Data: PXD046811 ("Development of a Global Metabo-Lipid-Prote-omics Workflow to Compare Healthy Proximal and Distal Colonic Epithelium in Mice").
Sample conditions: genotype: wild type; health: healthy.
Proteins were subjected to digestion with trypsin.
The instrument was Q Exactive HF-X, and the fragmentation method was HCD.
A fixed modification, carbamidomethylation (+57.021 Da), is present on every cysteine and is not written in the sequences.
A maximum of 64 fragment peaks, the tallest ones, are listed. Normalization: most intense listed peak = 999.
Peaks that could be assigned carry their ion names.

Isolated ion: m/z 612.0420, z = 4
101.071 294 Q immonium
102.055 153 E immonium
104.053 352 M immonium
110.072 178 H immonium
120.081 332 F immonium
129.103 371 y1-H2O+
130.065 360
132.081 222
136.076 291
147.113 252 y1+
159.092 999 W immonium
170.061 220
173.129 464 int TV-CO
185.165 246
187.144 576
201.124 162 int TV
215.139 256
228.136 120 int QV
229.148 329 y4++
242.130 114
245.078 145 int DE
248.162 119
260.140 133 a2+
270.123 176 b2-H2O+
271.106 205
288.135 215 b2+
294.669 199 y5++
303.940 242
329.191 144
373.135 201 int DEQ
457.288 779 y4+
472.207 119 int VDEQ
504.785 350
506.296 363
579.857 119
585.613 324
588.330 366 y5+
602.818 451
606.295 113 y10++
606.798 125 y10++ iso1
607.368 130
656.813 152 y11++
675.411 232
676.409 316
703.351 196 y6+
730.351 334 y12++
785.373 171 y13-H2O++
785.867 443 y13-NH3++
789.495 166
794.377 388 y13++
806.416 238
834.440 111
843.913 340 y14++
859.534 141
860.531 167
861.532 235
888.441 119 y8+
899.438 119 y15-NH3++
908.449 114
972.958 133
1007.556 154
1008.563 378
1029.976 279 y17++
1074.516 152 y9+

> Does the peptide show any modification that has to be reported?
Modifications to report: none.

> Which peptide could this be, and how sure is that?
WTVDEQVQFTHWNADMPGRK
Confidence: almost certain